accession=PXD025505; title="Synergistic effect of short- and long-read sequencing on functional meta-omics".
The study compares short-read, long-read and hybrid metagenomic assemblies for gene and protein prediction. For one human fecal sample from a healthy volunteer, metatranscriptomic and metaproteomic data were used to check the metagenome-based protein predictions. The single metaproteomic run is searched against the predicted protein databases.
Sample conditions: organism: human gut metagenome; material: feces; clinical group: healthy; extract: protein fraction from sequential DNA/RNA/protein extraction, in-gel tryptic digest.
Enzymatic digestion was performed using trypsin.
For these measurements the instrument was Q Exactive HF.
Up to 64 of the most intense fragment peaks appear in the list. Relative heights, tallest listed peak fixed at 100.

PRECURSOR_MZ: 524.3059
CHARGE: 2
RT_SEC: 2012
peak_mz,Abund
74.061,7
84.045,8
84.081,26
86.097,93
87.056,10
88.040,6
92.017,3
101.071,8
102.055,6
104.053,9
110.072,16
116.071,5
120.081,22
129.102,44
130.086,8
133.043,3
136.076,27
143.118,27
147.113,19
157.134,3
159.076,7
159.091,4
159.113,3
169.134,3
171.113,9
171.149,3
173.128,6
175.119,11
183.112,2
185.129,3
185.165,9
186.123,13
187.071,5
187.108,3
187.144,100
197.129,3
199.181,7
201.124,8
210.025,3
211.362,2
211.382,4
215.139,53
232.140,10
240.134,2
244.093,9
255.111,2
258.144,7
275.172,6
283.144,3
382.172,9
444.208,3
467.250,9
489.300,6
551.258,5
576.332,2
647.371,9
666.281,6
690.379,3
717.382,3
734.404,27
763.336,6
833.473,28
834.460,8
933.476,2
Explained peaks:
147.113 y1
275.172 y2
489.300 y4
576.332 y5
647.371 y6
734.404 y7
833.473 y8
215.139 b2
129.102 y1-H2O
130.086 y1-NH3
258.144 y2-NH3
717.382 y7-NH3
197.129 b2-H2O
74.061 a1
187.144 a2
159.076 int. SA
159.113 int. VS-CO
187.108 int. VS
84.045 imm Q-NH3
84.081 imm K-NH3
86.097 imm L/I
101.071 imm Q
What it could be:
  TLVSASTLQK, probability 0.99
Modifications: none
Bond coverage: 7 of 9
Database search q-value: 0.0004
Observed mass: 1046.597 Da